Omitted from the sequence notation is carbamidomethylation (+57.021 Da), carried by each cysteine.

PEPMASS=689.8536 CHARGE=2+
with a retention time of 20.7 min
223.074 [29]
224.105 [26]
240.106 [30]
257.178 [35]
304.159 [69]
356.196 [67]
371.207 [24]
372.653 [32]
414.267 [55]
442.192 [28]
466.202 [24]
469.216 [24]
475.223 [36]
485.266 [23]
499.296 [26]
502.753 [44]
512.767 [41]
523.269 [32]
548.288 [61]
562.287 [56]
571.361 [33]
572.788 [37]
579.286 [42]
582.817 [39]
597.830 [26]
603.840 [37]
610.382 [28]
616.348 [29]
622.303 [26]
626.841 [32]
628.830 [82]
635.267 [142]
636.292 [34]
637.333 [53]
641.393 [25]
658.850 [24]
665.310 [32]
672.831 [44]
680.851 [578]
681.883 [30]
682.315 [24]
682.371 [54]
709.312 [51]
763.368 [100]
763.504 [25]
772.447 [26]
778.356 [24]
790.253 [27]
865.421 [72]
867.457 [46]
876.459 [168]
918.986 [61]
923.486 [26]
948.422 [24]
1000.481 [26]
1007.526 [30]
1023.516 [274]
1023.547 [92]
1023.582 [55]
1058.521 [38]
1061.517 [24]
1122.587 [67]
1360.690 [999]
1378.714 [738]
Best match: QQVFLKDTDER (0.99)
Mods: none; Elemental formula: C59H95N17O21; Precursor mass error: +2.8 ppm; Bond coverage: 6 of 10; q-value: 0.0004; Neutral mass: 1377.693 Da; Termini: one end was not made by the enzyme; Stretches of unproven order: D7-D9, E10-R11
Fragment assignments:
- parent, 1378.71
- parent-18(2+), 680.85
- y8, 1023.52
- y7, 876.46
- y5, 635.27
- y6, 763.37
- y2, 304.16
- b3, 356.20
- y9, 1122.59
- b9-17, 1058.52
- b5, 616.35

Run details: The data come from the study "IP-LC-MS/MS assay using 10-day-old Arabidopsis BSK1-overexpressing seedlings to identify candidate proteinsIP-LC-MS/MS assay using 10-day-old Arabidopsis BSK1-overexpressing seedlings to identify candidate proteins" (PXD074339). Organism of origin: Arabidopsis thaliana. Experimental condition: material: seedlings; time: 10 days; extract: anti-GFP immunoprecipitation. The peptides result from digestion with trypsin. Instrument: timsTOF Pro (fragmentation by CID).